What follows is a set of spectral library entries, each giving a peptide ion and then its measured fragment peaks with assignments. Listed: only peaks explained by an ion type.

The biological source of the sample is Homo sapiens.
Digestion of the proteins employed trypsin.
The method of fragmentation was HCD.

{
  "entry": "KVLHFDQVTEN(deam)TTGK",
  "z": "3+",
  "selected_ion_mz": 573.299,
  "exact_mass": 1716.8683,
  "x": [101.071,102.054,110.071,120.081,129.102,130.086,147.113,186.124,204.134,231.098,244.093,251.151,305.184,350.221,362.196,370.710,406.234,426.225,434.738,478.314,484.275,521.257,534.802,567.300,567.627,650.297,689.329,751.348,851.434,868.468],
  "int": [18,12,41,47,81,15,24,10,25,9,11,9,16,9,20,22,18,22,31,19,9,29,8,15,14,30,12,100,19,31],
  "assignment": ["Q immonium","E immonium","H immonium","F immonium","y1-H2O","y1-NH3","y1","y2-H2O","y2","int(TE)","int(DQ)","int(LH)","y3","int(VLH)","b6-NH3 2+","b6 2+","y4","b7-NH3 2+","b7 2+","b4","b8 2+","y5","b9 2+","prec-H2O 3+","prec-NH3 3+","y6","y12 2+","y7","b7-NH3","b7"]
}
Probability: 99%

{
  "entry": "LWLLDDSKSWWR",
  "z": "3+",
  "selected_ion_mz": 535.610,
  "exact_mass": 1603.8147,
  "x": [159.092,175.119,199.181,216.135,227.176,229.119,272.176,300.171,342.203,344.145,361.198,413.255,425.222,457.232,482.736,540.249,547.279,587.784,596.792,634.310,653.334,737.854,746.373,746.874,762.404,849.433,964.468,1079.492,1192.570],
  "int": [18,20,50,5,15,6,85,70,3,4,6,4,26,3,16,42,5,5,73,45,100,6,13,14,11,20,21,54,16],
  "assignment": ["W immonium","y1","int(LL-CO)","int(SK)","int(LL)","int(LD)","a2","b2","int(LLD)","int(LDD)","y2","b3","y6 2+","int(LLDD)","y7 2+","y8 2+","y3","y9-H2O 2+","y9 2+","y4","y10 2+","y11-NH3 2+","y11 2+","y11 2+ M+1","y5","y6","y7","y8","y9"]
}
Probability: 90%

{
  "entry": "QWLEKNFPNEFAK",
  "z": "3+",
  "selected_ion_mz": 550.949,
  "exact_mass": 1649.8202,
  "x": [101.072,102.055,120.081,129.103,130.087,147.113,159.092,212.103,215.139,218.150,240.134,243.134,258.145,287.151,297.135,298.119,341.146,353.182,365.219,391.203,410.219,411.202,426.717,464.738,488.215,494.261,539.265,544.945,547.786,559.251,603.300,608.305,612.308,667.358,668.850,705.357,782.385,852.426,966.469],
  "int": [7,5,100,60,15,22,16,8,5,13,17,9,5,15,14,13,12,31,13,6,8,9,5,9,9,8,20,28,13,5,6,18,8,9,13,83,14,15,12],
  "assignment": ["a1","E immonium","F immonium","y1-H2O","y1-NH3","y1","W immonium","int(PN)","int(LE-CO)","y2","int(EK-H2O)","int(LE)","int(EK)","a2","b2-H2O","b2-NH3","int(PNE)","y6 2+","y3","b6-H2O 2+","b3-H2O","b3-NH3","y7 2+","b7-H2O 2+","int(FPNE)","y4","b4-H2O","prec-H2O 3+","y9 2+","int(PNEFA)","y10-H2O 2+","y5","y10 2+","b5-H2O","y11 2+","y6","b6-NH3","y7","y8"]
}
Probability: 99%

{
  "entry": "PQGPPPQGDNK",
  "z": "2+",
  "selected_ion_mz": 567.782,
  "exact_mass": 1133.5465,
  "x": [127.087,129.102,147.113,155.082,186.088,198.124,209.093,226.119,244.130,252.135,261.156,266.114,283.141,323.171,363.167,378.188,380.194,398.168,420.225,426.715,433.205,460.220,477.245,495.221,510.249,544.238,559.268,561.266,592.274,641.289,658.315,702.357,737.359,738.341,755.369,835.401,852.421,874.405,891.429,892.421,909.443,1019.493,1020.477,1037.502],
  "int": [5,15,5,7,4,23,2,59,5,5,23,14,26,2,4,1,6,2,4,16,13,4,9,4,13,2,8,2,6,2,28,2,6,4,54,1,40,7,5,7,100,2,19,4],
  "assignment": ["int(GP-CO)","y1-H2O","y1","int(GP)","int(QG)","a2","b2-NH3","b2","y2-NH3","int(GPP)","y2","b3-NH3","b3","int(PPQ)","b4-NH3","y7 2+","b4","int(PQGD)","int(PPPQ)","y8 2+","y4","b5-NH3","b5","int(PPQGD)","y10-H2O 2+","y5-NH3","prec-NH3 2+","y5","int(PPPQGD)","y6-NH3","y6","b7","y7-H2O","y7-NH3","y7","y8-NH3","y8","b9","y9-H2O","y9-NH3","y9","y10-H2O","y10-NH3","y10"]
}
Probability: 99%